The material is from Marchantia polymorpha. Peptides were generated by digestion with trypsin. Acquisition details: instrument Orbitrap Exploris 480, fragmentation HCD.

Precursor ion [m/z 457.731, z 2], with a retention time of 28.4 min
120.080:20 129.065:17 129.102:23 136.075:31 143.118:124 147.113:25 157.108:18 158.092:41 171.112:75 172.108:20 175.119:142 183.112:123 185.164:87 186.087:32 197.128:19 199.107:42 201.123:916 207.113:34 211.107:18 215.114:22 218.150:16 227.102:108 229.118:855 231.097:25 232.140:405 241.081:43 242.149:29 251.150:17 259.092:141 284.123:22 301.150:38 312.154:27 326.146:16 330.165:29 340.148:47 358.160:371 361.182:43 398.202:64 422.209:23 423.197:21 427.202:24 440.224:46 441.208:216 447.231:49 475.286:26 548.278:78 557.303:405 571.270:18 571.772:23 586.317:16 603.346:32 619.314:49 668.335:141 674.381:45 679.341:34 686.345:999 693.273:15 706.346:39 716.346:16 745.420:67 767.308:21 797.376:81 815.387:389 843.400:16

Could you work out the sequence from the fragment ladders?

The precursor at m/z 457.731, charge 2+, has a neutral mass of 913.447 Da.

From a start of water plus a proton (19.018), the y ions read from the C-terminal end:
y1 175.119: +156.101 = R
y2 232.140: +57.021 = G
y3 361.182: +129.042 = E
y5 557.303: +196.121 = possibly P + V (order not shown)
y6 686.345: +129.042 = E
y7 815.387: +129.042 = E
Subtract the last y ion from the whole peptide (MH+): 99.07 = V

b ladder as read from the N-terminus, with a proton (1.007) as the base:
b2 229.118: +228.111 = possibly D + L/I, or E + V, or M + P (order not shown)
b3 358.160: +129.042 = E

These steps get as far as VEE[196.121 Da]EGR, leaving the gaps open.

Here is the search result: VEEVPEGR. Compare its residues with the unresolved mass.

196.121 = VP (calculated 196.121)
Peptide mass: 913.451 Da (calculated).

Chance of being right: 0.99
Ion assignments:
y1-18: 157.108
y1-17: 158.092
y1: 175.119
int. VP: 197.128
int. PE-28: 199.107
a2: 201.123
b2-18: 211.107
y2-17: 215.114
int. PE: 227.102
b2: 229.118
int. EE-28: 231.097
y2: 232.140
int. EE-18: 241.081
int. EE: 259.092
int. PEG: 284.123
a3: 330.165
b3-18: 340.148
b3: 358.160
y3: 361.182
y4-18: 440.224
y4-17: 441.208
y5: 557.303
y6-18: 668.335
y6: 686.345
y7-18: 797.376
y7: 815.387